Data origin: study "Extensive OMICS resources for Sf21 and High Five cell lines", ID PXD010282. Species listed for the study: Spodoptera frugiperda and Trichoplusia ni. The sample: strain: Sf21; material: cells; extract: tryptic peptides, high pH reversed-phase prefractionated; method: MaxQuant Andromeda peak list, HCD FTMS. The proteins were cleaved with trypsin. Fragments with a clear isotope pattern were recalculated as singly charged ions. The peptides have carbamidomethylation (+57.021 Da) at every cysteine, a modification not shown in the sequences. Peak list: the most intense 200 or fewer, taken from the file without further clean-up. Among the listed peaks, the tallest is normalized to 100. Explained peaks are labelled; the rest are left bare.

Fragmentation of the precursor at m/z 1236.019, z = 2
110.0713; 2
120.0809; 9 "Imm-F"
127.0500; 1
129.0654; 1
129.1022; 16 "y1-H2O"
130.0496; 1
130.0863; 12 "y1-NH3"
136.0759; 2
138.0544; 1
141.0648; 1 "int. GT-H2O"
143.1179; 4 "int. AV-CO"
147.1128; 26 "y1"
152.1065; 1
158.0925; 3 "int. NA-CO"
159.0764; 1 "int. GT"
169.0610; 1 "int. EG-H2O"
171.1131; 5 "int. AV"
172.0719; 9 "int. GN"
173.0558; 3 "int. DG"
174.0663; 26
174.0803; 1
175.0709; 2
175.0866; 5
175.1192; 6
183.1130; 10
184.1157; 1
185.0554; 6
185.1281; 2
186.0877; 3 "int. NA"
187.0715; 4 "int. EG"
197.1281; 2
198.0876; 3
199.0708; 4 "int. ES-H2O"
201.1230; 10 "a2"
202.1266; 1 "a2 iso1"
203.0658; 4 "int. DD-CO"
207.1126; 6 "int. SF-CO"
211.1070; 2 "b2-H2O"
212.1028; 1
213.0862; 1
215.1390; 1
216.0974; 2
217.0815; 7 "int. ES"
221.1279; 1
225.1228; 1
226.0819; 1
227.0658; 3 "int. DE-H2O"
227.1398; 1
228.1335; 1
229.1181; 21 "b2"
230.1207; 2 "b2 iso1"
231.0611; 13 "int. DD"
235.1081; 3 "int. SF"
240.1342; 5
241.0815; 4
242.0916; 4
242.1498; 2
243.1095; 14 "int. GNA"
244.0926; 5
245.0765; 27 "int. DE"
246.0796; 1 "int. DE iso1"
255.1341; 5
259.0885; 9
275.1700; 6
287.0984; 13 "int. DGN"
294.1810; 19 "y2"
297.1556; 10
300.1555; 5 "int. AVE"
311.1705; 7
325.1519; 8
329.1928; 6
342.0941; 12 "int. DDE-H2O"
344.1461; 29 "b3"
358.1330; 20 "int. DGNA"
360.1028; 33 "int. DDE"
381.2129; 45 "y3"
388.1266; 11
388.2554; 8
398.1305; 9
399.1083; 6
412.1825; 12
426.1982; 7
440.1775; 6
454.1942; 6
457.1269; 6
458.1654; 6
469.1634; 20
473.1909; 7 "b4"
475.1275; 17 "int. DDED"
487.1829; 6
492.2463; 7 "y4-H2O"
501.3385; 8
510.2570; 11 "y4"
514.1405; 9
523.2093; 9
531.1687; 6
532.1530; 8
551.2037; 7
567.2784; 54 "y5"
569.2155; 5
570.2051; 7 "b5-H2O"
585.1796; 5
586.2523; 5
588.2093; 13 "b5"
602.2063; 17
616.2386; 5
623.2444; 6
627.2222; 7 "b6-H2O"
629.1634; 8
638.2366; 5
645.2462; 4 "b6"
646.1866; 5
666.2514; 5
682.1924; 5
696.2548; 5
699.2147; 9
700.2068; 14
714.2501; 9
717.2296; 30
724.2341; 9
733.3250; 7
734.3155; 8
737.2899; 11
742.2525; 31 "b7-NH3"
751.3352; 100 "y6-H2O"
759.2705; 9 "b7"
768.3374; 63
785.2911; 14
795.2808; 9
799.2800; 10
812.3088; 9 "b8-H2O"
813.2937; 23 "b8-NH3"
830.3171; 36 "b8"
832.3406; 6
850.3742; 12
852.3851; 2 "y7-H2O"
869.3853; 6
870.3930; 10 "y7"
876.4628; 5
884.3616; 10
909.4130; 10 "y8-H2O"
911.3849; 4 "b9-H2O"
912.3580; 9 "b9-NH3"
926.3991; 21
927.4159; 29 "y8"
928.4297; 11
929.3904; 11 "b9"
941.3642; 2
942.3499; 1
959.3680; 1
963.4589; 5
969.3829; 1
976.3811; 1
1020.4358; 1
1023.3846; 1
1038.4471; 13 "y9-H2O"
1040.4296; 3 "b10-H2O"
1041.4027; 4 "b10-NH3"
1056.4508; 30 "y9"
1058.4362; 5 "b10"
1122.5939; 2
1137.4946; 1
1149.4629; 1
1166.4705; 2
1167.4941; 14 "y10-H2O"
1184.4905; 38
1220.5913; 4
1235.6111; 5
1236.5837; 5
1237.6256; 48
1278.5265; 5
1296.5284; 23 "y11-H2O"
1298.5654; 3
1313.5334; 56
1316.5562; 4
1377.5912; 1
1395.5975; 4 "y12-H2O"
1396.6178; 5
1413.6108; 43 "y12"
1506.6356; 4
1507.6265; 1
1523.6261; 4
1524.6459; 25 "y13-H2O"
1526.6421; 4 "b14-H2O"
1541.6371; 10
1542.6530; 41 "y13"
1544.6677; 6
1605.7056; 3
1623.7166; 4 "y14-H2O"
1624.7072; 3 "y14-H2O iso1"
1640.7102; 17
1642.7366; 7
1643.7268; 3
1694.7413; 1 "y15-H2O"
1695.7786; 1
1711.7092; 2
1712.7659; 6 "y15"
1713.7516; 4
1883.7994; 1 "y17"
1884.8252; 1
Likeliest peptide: IDDEDGNAVEVEEEGTW[Oxidation]GESFK - 75%